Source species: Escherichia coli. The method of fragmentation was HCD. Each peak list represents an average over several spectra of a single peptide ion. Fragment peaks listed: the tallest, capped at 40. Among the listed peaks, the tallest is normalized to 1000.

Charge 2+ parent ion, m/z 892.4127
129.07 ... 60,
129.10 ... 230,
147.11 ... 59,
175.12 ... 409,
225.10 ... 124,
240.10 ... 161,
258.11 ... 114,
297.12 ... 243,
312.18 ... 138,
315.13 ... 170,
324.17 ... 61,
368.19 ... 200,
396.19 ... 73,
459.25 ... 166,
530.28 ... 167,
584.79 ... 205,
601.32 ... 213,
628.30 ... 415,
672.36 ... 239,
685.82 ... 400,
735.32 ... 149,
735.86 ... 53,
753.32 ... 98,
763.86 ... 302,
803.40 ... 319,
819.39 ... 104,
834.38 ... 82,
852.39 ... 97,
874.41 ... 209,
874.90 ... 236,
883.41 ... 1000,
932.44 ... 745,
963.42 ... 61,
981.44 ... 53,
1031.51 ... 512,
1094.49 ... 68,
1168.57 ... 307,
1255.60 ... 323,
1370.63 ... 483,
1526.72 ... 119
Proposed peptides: {"EQGVN[+0.9840]SHVEMAAAFHR": "99%"}
Matched intensity: 85%
Bond coverage: 14 of 15
Fragment assignments:
175.12	y1 +R
312.18	y2 +H
459.25	y3 +F
530.28	y4 +A
601.32	y5 +A
672.36	y6 +A
803.40	y7 +M
932.44	y8 +E
1031.51	y9 +V
1168.57	y10 +H
584.79	y10^2
1255.60	y11 +S
628.30	y11^2
1370.63	y12 +N[+0.9840]
685.82	y12^2
1526.72	y14 +GV
763.86	y14^2
258.11	b2 +EQ
315.13	b3 +G
753.32	b7
852.39	b8 +V
981.44	b9 +E
240.10	b2-H2O
297.12	b3-H2O
396.19	b4-H2O
834.38	b8-H2O
963.42	b9-H2O
883.41	prec-H2O^2
225.10	int. SH
324.17	int. SHV